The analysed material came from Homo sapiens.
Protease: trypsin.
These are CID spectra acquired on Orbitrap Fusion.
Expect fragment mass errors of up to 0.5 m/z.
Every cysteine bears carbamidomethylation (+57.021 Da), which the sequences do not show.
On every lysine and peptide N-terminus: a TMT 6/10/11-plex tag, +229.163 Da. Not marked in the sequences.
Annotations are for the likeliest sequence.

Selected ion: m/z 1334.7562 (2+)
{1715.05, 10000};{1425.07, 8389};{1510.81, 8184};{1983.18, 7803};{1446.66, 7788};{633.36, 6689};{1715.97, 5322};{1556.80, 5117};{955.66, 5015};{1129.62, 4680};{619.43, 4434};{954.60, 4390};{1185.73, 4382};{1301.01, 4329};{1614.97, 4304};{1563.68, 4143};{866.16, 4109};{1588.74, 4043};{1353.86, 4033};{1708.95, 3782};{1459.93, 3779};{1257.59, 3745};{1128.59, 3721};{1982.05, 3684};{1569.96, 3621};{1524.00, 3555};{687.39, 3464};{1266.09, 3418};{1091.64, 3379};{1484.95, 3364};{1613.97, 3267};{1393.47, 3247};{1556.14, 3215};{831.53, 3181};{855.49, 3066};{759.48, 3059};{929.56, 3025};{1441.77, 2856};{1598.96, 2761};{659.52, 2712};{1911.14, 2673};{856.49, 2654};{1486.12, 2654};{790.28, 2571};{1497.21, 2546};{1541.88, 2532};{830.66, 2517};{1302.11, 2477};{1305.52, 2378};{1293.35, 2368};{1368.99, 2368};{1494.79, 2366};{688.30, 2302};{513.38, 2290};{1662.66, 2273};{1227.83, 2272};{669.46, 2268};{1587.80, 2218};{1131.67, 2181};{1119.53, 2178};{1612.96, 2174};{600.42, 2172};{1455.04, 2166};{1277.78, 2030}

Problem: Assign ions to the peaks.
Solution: y7 (759.48) | y8 (830.66) | y9 (929.56) | y11 (1128.59) | y12 (1227.83) | y14 (1484.95) | y15 (1613.97) | y16 (1715.05) | y19 (1982.05) | b3 (513.38) | b4 (600.42) | b5 (687.39) | b7 (855.49) | b8 (954.60) | b12 (1441.77) | b5-H2O (669.46) | a5 (659.52) | y14 isotope (1486.12) | y16 isotope (1715.97)

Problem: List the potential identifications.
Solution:
- AVLSSPAVTEQEVAQVASAILSLR: 0.99

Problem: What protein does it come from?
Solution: Laminin subunit beta-3 (LAMB3, Q13751), residues 636 to 659.

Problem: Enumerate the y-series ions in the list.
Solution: y7, y8, y9, y11, y12, y14, y15, y16 and y19.

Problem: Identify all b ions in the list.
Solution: b3, b4, b5, b7, b8 and b12.